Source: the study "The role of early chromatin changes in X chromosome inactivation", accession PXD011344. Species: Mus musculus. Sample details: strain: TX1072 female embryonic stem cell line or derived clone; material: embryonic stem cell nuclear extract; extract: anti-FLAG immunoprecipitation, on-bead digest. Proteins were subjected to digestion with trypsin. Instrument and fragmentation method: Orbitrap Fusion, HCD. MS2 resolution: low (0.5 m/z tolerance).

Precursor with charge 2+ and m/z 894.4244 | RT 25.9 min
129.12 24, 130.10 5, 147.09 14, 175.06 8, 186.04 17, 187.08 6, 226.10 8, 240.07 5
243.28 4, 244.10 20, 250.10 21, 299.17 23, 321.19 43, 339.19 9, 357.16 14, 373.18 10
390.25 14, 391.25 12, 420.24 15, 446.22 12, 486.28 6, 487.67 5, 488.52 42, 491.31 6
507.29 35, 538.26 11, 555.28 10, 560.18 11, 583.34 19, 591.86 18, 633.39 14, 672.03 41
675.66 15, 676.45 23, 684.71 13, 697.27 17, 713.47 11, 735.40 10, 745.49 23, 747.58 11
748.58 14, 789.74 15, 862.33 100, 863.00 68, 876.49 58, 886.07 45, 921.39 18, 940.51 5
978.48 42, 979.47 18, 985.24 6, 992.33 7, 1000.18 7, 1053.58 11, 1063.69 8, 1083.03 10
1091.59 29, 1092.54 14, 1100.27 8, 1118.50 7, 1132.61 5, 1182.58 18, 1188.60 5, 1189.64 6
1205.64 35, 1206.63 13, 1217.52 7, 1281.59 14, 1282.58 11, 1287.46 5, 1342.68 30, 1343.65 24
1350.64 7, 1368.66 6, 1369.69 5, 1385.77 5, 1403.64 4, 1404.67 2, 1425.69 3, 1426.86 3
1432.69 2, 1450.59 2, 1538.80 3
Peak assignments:
mz,ion
147.09,y1
250.10,y2
321.19,y3
420.24,y4
507.29,y5
735.40,y7
921.39,y9
978.48,y10
1091.59,y11
1205.64,y12
1342.68,y13
672.03,y13++
745.49,y14++
186.04,b2
299.17,b3
446.22,b4
583.34,b5
697.27,b6
1053.58,b10
1182.58,b11
591.86,b11++
1281.59,b12
1368.66,b13
1538.80,b15
129.12,y1-H2O
1188.60,y12-NH3
1350.64,b13-H2O
1450.59,b14-NH3
555.28,a5
979.47,y10 M+1
1092.54,y11 M+1
1206.63,y12 M+1
1282.58,b12 M+1
1343.65,y13 M+1
1369.69,b13 M+1
Proposed peptides:
1. ANLM[Oxidation]HNLGGEEVSVACK: 0.99
Mods: oxidation on M4 | Elemental formula: C73H122N22O26S2 | Monoisotopic mass: 1786.8342 Da | Error: +0.0 ppm | Backbone bonds with an ion: 14 of 16 | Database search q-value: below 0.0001 | Observed mass: 1786.834 Da | Stretches of unproven order: A1-N2, G9-E10